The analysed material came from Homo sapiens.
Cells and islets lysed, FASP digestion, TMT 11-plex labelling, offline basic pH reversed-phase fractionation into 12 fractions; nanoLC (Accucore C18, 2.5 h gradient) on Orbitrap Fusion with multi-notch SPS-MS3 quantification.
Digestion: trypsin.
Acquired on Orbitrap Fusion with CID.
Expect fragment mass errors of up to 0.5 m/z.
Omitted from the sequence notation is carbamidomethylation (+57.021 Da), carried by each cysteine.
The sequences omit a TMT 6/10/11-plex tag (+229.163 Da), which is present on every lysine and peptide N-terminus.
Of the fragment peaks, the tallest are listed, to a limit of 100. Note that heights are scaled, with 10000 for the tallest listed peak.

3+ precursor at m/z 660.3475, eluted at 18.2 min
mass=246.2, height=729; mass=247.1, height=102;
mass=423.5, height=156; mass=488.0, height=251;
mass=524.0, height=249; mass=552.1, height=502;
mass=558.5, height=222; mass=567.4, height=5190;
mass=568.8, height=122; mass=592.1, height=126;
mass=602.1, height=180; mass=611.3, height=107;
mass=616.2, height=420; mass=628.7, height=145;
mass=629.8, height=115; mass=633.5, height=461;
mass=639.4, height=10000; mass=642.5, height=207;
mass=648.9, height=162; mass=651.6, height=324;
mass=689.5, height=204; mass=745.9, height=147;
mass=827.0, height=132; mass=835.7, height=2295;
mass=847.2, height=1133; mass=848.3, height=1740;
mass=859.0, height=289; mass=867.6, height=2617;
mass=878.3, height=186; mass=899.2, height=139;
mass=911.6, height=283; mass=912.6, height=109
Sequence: KEEEQQM[Oxidation]LQDAR, probability 99%
Mods: oxidation on M7
Monoisotopic mass: 1978.0195 Da
Share of listed intensity explained: 34%
Bonds covered: 6 of 11
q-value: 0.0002
Source protein: Protein phosphatase 1 regulatory subunit 12B (PPP1R12B, O60237)
Taxon: Homo sapiens
Order taken from the database: K1-E3, L8-D10, A11-R12
Peak annotations:
y2	246.2
b4++	488.0
b5++	552.1
y9++	567.4
b6++	616.2
b7++	689.5
b10++	867.6